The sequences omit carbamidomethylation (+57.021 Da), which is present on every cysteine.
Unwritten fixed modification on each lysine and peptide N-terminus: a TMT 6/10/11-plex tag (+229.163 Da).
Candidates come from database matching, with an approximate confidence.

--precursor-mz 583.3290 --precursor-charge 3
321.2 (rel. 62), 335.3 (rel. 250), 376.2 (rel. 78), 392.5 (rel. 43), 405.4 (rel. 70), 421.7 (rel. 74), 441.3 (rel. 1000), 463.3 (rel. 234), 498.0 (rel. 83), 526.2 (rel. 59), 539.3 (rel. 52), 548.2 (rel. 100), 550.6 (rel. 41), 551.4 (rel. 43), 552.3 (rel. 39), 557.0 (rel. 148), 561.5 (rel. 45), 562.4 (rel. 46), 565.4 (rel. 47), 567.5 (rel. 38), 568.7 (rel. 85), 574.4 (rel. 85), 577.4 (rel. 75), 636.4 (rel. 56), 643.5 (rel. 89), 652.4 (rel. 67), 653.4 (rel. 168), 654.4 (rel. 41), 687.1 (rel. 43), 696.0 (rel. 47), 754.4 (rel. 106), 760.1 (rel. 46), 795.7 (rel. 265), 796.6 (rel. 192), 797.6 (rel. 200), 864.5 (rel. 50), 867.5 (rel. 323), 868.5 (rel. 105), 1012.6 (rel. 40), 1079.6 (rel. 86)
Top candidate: GRPEPDITW(kyn)SK
Reliability: 90%
Close rivals: none close
PTMs: oxidation to kynurenine on W9 | Formula: C72[13C]8H128N18[15N]2O23 | Calculated mass: 1746.9670 Da | Explained intensity: 62% | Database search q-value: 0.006 | Protein's organism: Mus musculus
Assigned peaks:
321.2 (rel. 62) <n/a>, 335.3 (rel. 250) <b4^2>, 376.2 (rel. 78) <y1>, 392.5 (rel. 43) <n/a>, 405.4 (rel. 70) <n/a>, 421.7 (rel. 74) <n/a>, 441.3 (rel. 1000) <b6^2>, 463.3 (rel. 234) <y2>, 498.0 (rel. 83) <b7^2>, 526.2 (rel. 59) <n/a>, 539.3 (rel. 52) <b8-H2O^2>, 548.2 (rel. 100) <b8^2>, 550.6 (rel. 41) <n/a>, 551.4 (rel. 43) <n/a>, 552.3 (rel. 39) <n/a>, 557.0 (rel. 148) <n/a>, 561.5 (rel. 45) <n/a>, 562.4 (rel. 46) <n/a>, 565.4 (rel. 47) <n/a>, 567.5 (rel. 38) <n/a>, 568.7 (rel. 85) <n/a>, 574.4 (rel. 85) <n/a>, 577.4 (rel. 75) <n/a>, 636.4 (rel. 56) <y3-NH3>, 643.5 (rel. 89) <b9^2>, 652.4 (rel. 67) <b4-NH3>, 653.4 (rel. 168) <y3>, 654.4 (rel. 41) <y3 iso1>, 687.1 (rel. 43) <b10^2>, 696.0 (rel. 47) <n/a>, 754.4 (rel. 106) <y4>, 760.1 (rel. 46) <n/a>, 795.7 (rel. 265) <n/a>, 796.6 (rel. 192) <n/a>, 797.6 (rel. 200) <n/a>, 864.5 (rel. 50) <b6-NH3>, 867.5 (rel. 323) <y5>, 868.5 (rel. 105) <y5 iso1>, 1012.6 (rel. 40) <n/a>, 1079.6 (rel. 86) <y7>

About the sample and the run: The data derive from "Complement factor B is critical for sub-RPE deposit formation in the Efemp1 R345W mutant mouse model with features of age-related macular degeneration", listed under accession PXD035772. Source organism: Mus musculus. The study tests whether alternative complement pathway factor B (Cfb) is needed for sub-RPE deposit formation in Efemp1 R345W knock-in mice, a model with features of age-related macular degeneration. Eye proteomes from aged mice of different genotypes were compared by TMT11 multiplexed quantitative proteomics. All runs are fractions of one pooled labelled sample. The proteins underwent trypsin digestion. MS2 spectra: CID, acquired on Orbitrap Fusion Lumos. Low-resolution MS/MS; allow 0.5 m/z on fragment masses.